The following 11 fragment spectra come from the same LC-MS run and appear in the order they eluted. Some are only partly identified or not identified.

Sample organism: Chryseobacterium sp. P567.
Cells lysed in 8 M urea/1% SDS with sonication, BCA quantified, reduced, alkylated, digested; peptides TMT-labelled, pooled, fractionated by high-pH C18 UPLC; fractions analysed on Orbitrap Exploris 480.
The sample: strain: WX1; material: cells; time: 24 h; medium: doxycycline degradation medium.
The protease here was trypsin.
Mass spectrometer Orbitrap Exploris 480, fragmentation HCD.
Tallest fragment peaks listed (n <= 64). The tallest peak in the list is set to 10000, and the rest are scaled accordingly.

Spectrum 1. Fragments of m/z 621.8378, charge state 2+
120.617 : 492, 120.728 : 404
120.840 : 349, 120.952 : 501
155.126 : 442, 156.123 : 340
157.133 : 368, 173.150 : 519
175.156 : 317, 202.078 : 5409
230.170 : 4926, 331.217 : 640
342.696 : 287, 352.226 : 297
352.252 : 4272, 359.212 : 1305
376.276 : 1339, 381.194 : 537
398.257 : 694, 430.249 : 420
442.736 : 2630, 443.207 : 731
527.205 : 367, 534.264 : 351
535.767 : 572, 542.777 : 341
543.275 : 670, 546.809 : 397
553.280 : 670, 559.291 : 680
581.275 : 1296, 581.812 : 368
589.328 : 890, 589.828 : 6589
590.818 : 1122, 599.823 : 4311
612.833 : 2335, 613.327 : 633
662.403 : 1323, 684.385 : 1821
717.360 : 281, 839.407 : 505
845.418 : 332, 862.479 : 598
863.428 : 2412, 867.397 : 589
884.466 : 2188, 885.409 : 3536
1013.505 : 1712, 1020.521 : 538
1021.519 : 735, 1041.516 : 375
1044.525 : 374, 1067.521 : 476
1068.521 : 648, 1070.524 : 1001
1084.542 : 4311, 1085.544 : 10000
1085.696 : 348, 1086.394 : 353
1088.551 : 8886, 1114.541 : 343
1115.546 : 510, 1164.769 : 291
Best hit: none found

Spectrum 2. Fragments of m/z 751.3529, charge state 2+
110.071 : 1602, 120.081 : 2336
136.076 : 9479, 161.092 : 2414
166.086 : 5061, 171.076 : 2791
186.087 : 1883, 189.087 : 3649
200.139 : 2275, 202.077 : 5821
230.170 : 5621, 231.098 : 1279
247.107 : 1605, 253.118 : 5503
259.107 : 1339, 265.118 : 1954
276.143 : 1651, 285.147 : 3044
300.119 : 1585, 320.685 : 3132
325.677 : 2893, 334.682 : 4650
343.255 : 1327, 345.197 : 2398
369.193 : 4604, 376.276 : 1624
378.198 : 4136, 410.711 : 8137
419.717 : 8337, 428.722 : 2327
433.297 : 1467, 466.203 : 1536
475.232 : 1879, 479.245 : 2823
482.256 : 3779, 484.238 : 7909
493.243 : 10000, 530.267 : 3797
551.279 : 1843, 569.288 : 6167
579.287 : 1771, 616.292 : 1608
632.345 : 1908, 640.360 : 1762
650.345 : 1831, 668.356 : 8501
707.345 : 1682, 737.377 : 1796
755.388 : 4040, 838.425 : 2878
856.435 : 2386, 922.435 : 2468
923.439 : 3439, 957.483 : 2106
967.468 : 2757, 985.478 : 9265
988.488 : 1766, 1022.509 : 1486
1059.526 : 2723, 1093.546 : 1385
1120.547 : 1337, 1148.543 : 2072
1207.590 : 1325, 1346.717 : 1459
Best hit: [TMT6plex]-DHSVSTEYTSF [0.99]
Modified residues: a TMT 6/10/11-plex tag on the N-terminus; Theoretical neutral mass: 1500.6935 Da; Error: -1.5 ppm; Bonds covered: 10 of 10; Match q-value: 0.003; Specificity: one end was not made by the enzyme
Fragment matches: H immonium 110.071, F immonium 120.081, Y immonium 136.076, internal ST-28 161.092, y1 166.086, internal ST-18 171.076, internal ST 189.087, tag ion 230.170, internal TE 231.098, internal YT-18 247.107, y2 253.118, internal YT 265.118, b1 345.197, b5-18^2 369.193, b5^2 378.198, b6-18^2 419.717, b6^2 428.722, b2 482.256, b7-18^2 484.238, b7^2 493.243, b3-18 551.279, b3 569.288, b9-18^2 616.292, a4 640.360, b4-18 650.345, b4 668.356, b5-18 737.377, b5 755.388, b6-18 838.425, b6 856.435, a7 957.483, b7-18 967.468, b7 985.478, a8 1120.547, b8 1148.543

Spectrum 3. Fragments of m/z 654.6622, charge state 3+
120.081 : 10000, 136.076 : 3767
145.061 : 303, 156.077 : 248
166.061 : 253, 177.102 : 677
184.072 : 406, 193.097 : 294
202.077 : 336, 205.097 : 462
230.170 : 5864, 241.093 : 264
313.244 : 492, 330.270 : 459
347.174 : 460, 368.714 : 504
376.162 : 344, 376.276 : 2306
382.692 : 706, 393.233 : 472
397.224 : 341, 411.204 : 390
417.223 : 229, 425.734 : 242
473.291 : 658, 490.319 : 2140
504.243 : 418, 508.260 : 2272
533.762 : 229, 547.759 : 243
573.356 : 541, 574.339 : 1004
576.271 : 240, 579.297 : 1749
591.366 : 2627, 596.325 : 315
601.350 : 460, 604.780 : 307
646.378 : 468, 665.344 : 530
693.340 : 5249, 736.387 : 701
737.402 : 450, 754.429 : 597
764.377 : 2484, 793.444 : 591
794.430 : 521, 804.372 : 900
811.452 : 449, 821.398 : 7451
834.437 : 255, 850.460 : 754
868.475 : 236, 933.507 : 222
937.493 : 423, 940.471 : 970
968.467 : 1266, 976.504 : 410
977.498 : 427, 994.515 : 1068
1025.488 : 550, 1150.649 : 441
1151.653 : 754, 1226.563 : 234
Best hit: unassigned

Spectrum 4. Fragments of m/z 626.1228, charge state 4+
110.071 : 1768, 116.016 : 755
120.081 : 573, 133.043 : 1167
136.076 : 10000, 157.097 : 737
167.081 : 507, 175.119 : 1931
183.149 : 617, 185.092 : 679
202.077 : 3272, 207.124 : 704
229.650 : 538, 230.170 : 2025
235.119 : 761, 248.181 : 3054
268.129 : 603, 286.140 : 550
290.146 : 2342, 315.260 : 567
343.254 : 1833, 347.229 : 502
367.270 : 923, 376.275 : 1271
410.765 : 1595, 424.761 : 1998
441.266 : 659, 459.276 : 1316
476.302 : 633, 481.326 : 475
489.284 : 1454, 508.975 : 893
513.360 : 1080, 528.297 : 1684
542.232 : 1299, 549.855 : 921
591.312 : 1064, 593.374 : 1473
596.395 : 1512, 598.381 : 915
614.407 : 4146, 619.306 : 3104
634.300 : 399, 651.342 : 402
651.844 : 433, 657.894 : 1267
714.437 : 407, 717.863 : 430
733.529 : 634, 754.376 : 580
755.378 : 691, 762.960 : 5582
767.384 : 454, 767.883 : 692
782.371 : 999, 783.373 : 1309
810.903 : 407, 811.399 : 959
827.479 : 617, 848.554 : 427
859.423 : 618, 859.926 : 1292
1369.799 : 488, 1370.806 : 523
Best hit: [TMT6plex]-IGLTPHEPLESHIDK[TMT6plex]K[TMT6plex] [0.99]
Modified residues: a TMT 6/10/11-plex tag on the N-terminus, a TMT 6/10/11-plex tag on K15 and a TMT 6/10/11-plex tag on K16; Theoretical neutral mass: 2500.4622 Da; Error: -0.0 ppm; Bonds covered: 13 of 15; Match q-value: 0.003; Specificity: one end was not made by the enzyme
Fragment matches: H immonium 110.071, tag ion 230.170, a1 315.260, b1 343.254, y2^2 367.270, y1 376.275, b6^2 424.761, y4^2 481.326, b7^2 489.284, y9^3 508.975, b3 513.360, y5^2 549.855, y6^2 593.374, b4-18 596.395, b4 614.407, y7^2 657.894, y8^2 714.437, y2 733.529, y9^2 762.960, y10^2 827.479, y3 848.554

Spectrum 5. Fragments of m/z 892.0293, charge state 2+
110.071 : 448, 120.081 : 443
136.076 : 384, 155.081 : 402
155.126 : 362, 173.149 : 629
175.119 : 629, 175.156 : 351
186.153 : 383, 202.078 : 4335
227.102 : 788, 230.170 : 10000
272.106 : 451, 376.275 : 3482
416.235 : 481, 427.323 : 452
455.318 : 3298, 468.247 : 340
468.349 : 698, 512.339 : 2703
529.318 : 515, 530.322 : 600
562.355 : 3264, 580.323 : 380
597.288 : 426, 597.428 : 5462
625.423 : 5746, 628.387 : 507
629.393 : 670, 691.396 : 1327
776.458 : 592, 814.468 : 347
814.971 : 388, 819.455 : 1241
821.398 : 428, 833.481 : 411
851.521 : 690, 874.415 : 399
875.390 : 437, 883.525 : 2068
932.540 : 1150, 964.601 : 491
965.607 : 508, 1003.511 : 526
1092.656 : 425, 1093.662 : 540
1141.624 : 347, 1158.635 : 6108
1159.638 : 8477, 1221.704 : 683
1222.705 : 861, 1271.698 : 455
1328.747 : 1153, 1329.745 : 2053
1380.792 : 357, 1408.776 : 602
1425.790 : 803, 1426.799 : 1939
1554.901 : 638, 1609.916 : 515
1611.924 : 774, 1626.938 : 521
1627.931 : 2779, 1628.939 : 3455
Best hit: K[TMT6plex]PGIPELQEWK[TMT6plex] [0.99]
Modified residues: a TMT 6/10/11-plex tag on K1 and a TMT 6/10/11-plex tag on K11; Theoretical neutral mass: 1782.0446 Da; Error: -0.3 ppm; Bonds covered: 9 of 10; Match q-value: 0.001
Fragment matches: tag ion 230.170, y1 376.275, a2 427.323, b2 455.318, internal PELQ 468.247, b3 512.339, y2 562.355, internal PELQE 597.288, a4 597.428, b4 625.423, y3 691.396, y4 819.455, b6 851.521, y5 932.540, b7 964.601, b7 13C 965.607, b8 1092.656, b8 13C 1093.662, y7 1158.635, y7 13C 1159.638, b9 1221.704, b9 13C 1222.705, y9 1328.747, y10-17 1408.776, y10 1425.790

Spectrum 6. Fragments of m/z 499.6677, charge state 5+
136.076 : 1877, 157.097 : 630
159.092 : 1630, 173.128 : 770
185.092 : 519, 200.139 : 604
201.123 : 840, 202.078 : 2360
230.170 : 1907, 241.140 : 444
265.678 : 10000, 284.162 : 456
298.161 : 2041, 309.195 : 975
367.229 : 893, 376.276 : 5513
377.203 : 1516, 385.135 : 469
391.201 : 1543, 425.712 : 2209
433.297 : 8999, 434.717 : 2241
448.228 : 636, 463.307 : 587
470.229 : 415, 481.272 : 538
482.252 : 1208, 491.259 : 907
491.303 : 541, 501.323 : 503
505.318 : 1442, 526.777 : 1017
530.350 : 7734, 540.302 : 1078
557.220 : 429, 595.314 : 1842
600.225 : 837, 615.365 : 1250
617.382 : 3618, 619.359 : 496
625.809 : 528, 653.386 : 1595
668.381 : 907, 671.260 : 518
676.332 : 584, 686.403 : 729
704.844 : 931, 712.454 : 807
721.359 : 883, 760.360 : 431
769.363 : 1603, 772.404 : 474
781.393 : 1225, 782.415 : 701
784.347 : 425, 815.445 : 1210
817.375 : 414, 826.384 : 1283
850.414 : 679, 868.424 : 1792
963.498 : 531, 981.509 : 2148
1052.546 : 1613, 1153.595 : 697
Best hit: [TMT6plex]-HNNWSLATD[Dehydrated]TGENLLSPGK[TMT6plex] [0.50]; alternatively [TMT6plex]-HNNWSLAT[Dehydrated]DTGENLLSPGK[TMT6plex] [0.20]; alternatively [TMT6plex]-HNNWSLATDT[Dehydrated]GENLLSPGK[TMT6plex] [0.20]
The fragments leave the site open.
Fragment matches (top candidate): internal SP-28 157.097, W immonium 159.092, internal SL-28 173.128, internal SP 185.092, internal SL 201.123, tag ion 230.170, b2^2 241.140, y3^2 265.678, b3^2 298.161, y4^2 309.195, b1 367.229, y1 376.276, internal D[Dehydrated]TGE 385.135, b4^2 391.201, b5-18^2 425.712, y2 433.297, b5^2 434.717, b2 481.272, b6-18^2 482.252, b6^2 491.259, b7^2 526.777, y3 530.350, b3 595.314, y4 617.382, b9^2 625.809, b10^2 676.332, b11^2 704.844, y5-18 712.454, b12-18^2 760.360, b12^2 769.363, b4 781.393, b13-18^2 817.375, b13^2 826.384, b5-18 850.414, b5 868.424, b6-18 963.498, b6 981.509, b7 1052.546, b8 1153.595

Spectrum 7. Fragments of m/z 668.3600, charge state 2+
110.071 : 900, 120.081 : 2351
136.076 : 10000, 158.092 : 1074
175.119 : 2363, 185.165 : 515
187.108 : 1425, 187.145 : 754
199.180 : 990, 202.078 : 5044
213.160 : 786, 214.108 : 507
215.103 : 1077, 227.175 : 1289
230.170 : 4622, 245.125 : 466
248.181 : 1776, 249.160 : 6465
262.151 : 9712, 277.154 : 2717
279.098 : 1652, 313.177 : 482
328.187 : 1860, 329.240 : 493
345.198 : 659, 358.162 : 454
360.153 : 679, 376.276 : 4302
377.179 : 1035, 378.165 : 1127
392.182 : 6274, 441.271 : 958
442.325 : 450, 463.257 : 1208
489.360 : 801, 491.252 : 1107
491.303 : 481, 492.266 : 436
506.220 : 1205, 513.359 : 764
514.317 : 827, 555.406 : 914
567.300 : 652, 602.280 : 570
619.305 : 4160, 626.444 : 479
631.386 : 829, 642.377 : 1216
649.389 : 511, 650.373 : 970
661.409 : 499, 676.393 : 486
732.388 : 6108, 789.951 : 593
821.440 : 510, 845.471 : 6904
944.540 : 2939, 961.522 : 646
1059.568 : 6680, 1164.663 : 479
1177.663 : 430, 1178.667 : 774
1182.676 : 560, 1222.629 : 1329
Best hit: LYDVLILEDSR [0.99]
Modified residues: none; Theoretical neutral mass: 1334.7082 Da; Error: -2.0 ppm; Bonds covered: 10 of 10; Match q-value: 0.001
Fragment matches: Y immonium 136.076, y1-17 158.092, y1 175.119, internal VL-28 185.165, internal DV-28 187.108, internal LI-28 199.180, internal VL 213.160, internal DV 215.103, internal LI 227.175, y2-17 245.125, a2 249.160, y2 262.151, b2 277.154, internal YD 279.098, internal DVL 328.187, internal LED 358.162, y3-17 360.153, y3 377.179, internal YDV 378.165, b3 392.182, internal DVLI 441.271, a4 463.257, b4 491.252, y4 506.220, y5-17 602.280, y5 619.305, y6 732.388, y7 845.471, y8 944.540, y9 1059.568, y10 1222.629

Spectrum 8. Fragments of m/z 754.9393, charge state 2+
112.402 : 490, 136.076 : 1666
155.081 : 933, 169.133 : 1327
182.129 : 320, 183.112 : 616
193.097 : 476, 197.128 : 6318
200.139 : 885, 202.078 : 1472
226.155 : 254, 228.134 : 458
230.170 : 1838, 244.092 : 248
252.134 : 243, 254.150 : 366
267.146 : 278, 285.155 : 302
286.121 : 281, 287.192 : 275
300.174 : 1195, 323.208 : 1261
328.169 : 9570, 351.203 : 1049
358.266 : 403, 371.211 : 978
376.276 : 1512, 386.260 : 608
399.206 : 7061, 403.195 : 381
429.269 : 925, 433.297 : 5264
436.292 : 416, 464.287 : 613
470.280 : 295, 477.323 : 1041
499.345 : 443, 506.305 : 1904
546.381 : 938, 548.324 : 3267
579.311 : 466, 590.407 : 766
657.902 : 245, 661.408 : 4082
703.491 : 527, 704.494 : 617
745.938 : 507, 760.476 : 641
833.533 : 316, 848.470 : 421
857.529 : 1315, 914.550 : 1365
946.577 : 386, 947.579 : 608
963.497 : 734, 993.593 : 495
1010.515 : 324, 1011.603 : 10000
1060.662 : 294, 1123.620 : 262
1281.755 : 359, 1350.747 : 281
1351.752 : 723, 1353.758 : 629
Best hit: [TMT6plex]-GVLSFDDGLK[TMT6plex] [0.70]; alternatively another sequence or form [0.30]
Fragment matches: tag ion 230.170, b1 287.192, a2 358.266, y1 376.276, b2 386.260, b3 499.345, y3 546.381, y4 661.408, precursor-18^2 745.938, b6 848.470, b7 963.497, y8 1123.620

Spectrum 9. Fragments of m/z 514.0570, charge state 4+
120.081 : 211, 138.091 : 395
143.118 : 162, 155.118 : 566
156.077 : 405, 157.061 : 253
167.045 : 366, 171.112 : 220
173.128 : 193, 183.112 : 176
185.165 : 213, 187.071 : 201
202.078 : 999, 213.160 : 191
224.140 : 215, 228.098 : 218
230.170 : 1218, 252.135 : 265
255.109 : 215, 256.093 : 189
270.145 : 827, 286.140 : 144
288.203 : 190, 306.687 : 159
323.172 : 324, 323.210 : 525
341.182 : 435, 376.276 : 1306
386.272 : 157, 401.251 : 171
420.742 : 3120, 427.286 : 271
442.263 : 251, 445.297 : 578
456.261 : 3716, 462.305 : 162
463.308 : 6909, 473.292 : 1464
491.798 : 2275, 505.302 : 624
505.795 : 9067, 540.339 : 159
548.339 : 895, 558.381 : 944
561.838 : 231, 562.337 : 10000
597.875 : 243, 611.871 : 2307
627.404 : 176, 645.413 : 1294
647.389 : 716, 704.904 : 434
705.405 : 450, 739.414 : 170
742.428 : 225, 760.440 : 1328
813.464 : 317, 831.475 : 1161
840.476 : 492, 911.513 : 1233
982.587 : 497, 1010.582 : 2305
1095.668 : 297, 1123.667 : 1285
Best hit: [TMT6plex]-RPELDAVLVADS[Dehydrated]ISK[TMT6plex] [0.65]; alternatively [TMT6plex]-RPELDAVLVADSIS[Dehydrated]K[TMT6plex] [0.20]
The fragments leave the site open.
Fragment matches (top candidate): internal AV-28 143.118, internal S[Dehydrated]I-28 155.118, internal AV 171.112, internal S[Dehydrated]I 183.112, internal VL-28 185.165, internal DA 187.071, internal VL 213.160, tag ion 230.170, internal S[Dehydrated]IS-18 252.135, internal ADS[Dehydrated] 256.093, internal S[Dehydrated]IS 270.145, internal DAV 286.140, b3^2 306.687, y4^2 323.210, y1 376.276, b1 386.272, b5^2 420.742, y2-18 445.297, b6^2 456.261, y2 463.308, b7^2 505.795, y3-18 558.381, b8^2 562.337, b9^2 611.871, y4-18 627.404, y4 645.413, b10^2 647.389, b11^2 704.904, b11^2 13C 705.405, b12^2 739.414, y5-18 742.428, y5 760.440, y6-18 813.464, y6 831.475, b5 840.476, b6 911.513, a7 982.587, b7 1010.582, a8 1095.668, b8 1123.667

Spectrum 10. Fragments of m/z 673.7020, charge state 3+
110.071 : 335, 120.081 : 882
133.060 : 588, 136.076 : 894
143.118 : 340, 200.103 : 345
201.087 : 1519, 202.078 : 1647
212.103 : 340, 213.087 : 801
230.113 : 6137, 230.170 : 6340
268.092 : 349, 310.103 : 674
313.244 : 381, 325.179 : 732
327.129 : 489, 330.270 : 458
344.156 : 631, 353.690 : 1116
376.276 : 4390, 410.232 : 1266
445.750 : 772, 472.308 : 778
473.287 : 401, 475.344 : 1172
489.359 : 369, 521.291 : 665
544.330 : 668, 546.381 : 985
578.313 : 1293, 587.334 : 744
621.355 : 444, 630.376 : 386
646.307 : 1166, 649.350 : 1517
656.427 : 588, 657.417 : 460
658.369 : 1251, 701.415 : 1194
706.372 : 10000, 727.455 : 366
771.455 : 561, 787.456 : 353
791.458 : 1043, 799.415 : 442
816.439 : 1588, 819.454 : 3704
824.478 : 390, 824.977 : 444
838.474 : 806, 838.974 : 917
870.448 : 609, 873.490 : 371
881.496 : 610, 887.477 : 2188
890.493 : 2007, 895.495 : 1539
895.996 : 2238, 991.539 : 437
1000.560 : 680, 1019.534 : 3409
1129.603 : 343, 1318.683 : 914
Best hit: [TMT6plex]-SGFGAGLAELADK[TMT6plex]NPN [0.99]
Modified residues: a TMT 6/10/11-plex tag on the N-terminus and a TMT 6/10/11-plex tag on K13; Theoretical neutral mass: 2018.0838 Da; Error: +0.2 ppm; Bonds covered: 13 of 15; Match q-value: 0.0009; Specificity: one end was not made by the enzyme
Fragment matches: F immonium 120.081, y1 133.060, internal AE 201.087, y2-18 212.103, y2-17 213.087, y2 230.113, tag ion 230.170, y3-17 327.129, y3 344.156, internal K[TMT6plex]N 472.308, b3 521.291, internal ADK[TMT6plex] 544.330, b4 578.313, internal DK[TMT6plex]N 587.334, a5 621.355, b5 649.350, internal ADK[TMT6plex]N 658.369, y4 701.415, b6 706.372, a7 791.458, y5-17 799.415, y5 816.439, b7 819.454, b13^2 838.474, b13^2 13C 838.974, y6-17 870.448, y6 887.477, b8 890.493, b14^2 895.495, b14^2 13C 895.996, a9 991.539, y7 1000.560, b9 1019.534, y8 1129.603, b12 1318.683

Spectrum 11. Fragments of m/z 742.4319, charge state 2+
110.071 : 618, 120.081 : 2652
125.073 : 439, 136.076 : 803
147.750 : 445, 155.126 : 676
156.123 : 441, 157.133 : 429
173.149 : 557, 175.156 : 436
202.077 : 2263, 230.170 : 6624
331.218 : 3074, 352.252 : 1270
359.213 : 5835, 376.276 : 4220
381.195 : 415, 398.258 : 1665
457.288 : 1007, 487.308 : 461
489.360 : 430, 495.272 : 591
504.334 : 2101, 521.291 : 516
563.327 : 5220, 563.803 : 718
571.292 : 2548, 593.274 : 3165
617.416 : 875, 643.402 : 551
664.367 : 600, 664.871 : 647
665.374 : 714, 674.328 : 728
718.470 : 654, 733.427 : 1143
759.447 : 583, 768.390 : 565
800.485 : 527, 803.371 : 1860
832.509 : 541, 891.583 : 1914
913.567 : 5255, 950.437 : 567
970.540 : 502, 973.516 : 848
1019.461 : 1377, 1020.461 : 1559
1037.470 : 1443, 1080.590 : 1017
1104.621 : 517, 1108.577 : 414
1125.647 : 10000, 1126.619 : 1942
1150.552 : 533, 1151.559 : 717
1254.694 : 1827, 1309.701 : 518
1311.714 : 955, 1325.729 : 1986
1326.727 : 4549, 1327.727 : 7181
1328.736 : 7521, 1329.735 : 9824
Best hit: unknown